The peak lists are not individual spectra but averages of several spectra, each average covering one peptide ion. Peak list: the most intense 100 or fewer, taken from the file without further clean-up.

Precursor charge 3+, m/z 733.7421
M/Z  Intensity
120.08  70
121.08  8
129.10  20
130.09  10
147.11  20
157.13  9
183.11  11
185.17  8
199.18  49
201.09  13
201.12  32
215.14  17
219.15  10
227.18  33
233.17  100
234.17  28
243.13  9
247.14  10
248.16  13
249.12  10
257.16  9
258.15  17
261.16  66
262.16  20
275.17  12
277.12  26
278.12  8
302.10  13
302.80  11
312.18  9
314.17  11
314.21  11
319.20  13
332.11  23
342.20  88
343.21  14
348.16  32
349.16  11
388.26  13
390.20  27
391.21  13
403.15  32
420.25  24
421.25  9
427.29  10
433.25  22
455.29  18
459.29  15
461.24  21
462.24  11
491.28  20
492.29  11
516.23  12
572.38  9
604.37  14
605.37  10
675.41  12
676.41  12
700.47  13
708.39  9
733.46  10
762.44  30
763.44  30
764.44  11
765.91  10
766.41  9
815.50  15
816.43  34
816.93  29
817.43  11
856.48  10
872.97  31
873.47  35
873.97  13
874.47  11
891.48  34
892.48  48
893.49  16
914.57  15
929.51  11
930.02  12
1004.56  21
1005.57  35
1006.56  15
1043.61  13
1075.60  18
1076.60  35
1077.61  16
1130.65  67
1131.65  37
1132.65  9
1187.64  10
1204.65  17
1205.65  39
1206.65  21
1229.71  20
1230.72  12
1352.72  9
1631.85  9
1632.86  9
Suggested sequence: IDIIITDDAVSEVDKLALQK - firm, 99%
Mods: none; Chemical formula: C97H167N23O34; Monoisotopic mass: 2198.2046 Da; Order not fixed by the main ion series: I1-I3, D8-A9
Fragment annotation:
ion	m/z
y1-H2O	129.10
y1-NH3	130.09
y1	147.11
a2	201.12
y2-H2O	257.16
y2-NH3	258.15
y2	275.17
int DDA	302.10
a3	314.21
int TDD	332.11
b3	342.20
b3 isotope	343.21
y3	388.26
int TDDA	403.15
a4	427.29
b4	455.29
y4	459.29
y5	572.38
y6	700.47
y13^2+	708.39
y14^2+	765.91
y14^2+ isotope	766.41
y7	815.50
y15^2+	816.43
y15^2+ isotope	816.93
y15^2+ 2nd isotope	817.43
y16^2+	872.97
y16^2+ isotope	873.47
y16^2+ 2nd isotope	873.97
y16^2+ 3rd isotope	874.47
y8	914.57
y17^2+	929.51
y17^2+ isotope	930.02
y9	1043.61
y10	1130.65
y10 isotope	1131.65
y10 2nd isotope	1132.65
y11	1229.71
y11 isotope	1230.72
y15	1631.85
y15 isotope	1632.86

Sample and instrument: Sampled organism(s): Escherichia coli. The peptide ions were fragmented by HCD.